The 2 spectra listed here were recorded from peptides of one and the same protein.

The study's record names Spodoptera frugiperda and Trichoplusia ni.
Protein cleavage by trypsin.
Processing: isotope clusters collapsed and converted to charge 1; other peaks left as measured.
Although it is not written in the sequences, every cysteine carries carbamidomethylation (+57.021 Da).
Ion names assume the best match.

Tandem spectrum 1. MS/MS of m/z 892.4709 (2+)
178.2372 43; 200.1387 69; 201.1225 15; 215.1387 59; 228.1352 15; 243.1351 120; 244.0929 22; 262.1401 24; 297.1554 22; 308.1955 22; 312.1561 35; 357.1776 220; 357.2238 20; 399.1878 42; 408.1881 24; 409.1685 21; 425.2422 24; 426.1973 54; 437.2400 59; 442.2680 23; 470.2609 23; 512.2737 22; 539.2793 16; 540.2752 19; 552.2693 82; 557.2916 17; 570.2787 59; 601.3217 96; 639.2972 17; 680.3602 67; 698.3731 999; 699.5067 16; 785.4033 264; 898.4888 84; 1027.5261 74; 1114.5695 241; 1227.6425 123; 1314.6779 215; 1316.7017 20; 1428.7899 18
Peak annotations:
| m/z | ion |
|---|---|
| 262.1401 | y2 +DK |
| 601.3217 | y5 +PLE |
| 698.3731 | y6 +P |
| 785.4033 | y7 +S |
| 898.4888 | y8 +L |
| 1027.5261 | y9 +E |
| 1114.5695 | y10 +S |
| 1227.6425 | y11 +L |
| 1314.6779 | y12 +S |
| 243.1351 | b2 +IE |
| 357.1776 | b3 +N |
| 470.2609 | b4 +L |
| 557.2916 | b5 +S |
| 680.3602 | y6-H2O |
| 539.2793 | b5-H2O |
| 215.1387 | a2 |
| 442.2680 | a4 |
| 200.1387 | internal-NL-CO |
| 201.1225 | internal-LS |
| 228.1352 | internal-NL |
| 244.0929 | internal-EN |
| 308.1955 | internal-PPL |
| 437.2400 | internal-PPLE |
| 552.2693 | internal-PPLED |
Likeliest peptide: IENLSLSELSPPLEDK (confidence 0.99)

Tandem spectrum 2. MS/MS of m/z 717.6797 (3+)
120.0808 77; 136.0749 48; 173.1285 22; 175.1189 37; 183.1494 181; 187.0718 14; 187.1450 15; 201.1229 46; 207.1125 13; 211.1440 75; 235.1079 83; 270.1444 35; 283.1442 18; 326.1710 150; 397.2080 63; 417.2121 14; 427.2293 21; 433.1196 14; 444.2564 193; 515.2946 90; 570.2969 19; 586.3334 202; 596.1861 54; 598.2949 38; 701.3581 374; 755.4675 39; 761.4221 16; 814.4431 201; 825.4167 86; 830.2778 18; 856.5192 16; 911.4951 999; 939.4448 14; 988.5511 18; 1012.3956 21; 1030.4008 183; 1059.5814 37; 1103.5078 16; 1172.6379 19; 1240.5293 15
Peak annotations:
| m/z | ion |
|---|---|
| 175.1189 | y1 +R |
| 444.2564 | y4 +PTA |
| 515.2946 | y5 +A |
| 586.3334 | y6 +A |
| 701.3581 | y7 +D |
| 814.4431 | y8 +L |
| 911.4951 | y9 +P |
| 201.1229 | b2 +VT |
| 1030.4008 | b9 |
| 1240.5293 | b11 +PL |
| 427.2293 | y4-NH3 |
| 270.1444 | b3-H2O |
| 417.2121 | b4-H2O |
| 1012.3956 | b9-H2O |
| 173.1285 | a2 |
| 183.1494 | internal-PL-CO |
| 187.0718 | internal-DA |
| 207.1125 | internal-SF-CO |
| 211.1440 | internal-PL |
| 235.1079 | internal-SF |
| 326.1710 | internal-DPL |
| 397.2080 | internal-PLDA |
| 433.1196 | internal-DSDD |
| 120.0808 | Imm-F |
| 136.0749 | Imm-Y |
Likeliest peptide: VTSFYDSDDPLPLDAAPTAR (confidence 0.99)

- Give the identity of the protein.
  F-actin monooxygenase (LOC113503945, A0A7E5WP12, Trichoplusia ni).